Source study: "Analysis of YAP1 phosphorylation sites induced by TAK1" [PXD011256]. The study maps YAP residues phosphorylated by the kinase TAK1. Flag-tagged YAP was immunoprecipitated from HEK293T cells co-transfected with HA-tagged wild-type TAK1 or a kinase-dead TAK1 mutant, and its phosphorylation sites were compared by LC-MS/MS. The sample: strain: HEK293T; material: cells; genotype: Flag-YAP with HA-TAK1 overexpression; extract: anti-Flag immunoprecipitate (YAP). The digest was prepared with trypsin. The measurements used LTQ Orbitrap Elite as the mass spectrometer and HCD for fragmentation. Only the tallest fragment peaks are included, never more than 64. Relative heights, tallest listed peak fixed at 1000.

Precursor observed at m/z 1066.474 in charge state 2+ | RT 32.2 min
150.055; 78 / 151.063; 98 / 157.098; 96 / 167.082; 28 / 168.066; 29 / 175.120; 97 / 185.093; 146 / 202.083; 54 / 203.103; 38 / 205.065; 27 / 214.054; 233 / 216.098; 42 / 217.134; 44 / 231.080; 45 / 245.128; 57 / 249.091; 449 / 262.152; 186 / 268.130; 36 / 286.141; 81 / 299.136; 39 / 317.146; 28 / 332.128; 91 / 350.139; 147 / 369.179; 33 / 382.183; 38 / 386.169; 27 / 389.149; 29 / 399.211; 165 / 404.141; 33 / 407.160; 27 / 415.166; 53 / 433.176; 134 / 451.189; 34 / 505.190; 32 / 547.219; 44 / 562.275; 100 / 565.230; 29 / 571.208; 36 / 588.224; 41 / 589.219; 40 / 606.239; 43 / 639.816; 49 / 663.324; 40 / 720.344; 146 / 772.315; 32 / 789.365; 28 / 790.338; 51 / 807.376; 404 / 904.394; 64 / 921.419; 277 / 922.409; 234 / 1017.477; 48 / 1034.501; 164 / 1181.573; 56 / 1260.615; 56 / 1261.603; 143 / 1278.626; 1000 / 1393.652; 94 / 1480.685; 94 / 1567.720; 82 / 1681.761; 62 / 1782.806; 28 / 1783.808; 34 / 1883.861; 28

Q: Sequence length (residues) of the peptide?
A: 19 amino acid residues.

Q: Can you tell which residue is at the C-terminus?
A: R (arginine).

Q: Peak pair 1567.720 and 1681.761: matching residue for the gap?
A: A gap of 114.041 fits asparagine (N), residue mass 114.043.

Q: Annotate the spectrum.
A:
mz,ion
175.120,y1
185.093,b2-64
202.083,int(NS)
203.103,int(TT)
216.098,int(TN)
231.080,b2-18
245.128,y2-17
249.091,b2
262.152,y2
286.141,b3-64
299.136,int(TTN-18)
317.146,int(TTN)
332.128,b3-18
350.139,b3
382.183,y3-17
399.211,y3
404.141,int(NSSD)
433.176,b4-18
451.189,b4
547.219,b5-18
562.275,y4
565.230,b5
639.816,y11(2+)
663.324,y5
720.344,y6
789.365,y7-18
807.376,y7
904.394,y8-17
921.419,y8
1017.477,y9-17
1034.501,y9
1181.573,y10
1260.615,y11-18
1261.603,y11-17
1278.626,y11
1393.652,y12
1480.685,y13
1567.720,y14
1681.761,y15
1782.806,y16
1783.808,y16+i
1883.861,y17

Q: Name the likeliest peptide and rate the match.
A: TM(+15.99)TTNSSDPFLNSGTYHSR
Confidence in the match: 0.99

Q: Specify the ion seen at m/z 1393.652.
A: For m/z 1393.652, the assignment is y12: the last 12 residues (DPFLNSGTYHSR), charge 1+.

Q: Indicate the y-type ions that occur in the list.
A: y1, y2, y3, y4, y5, y6, y7, y8, y9, y10, y11, y12, y13, y14, y15, y16 and y17.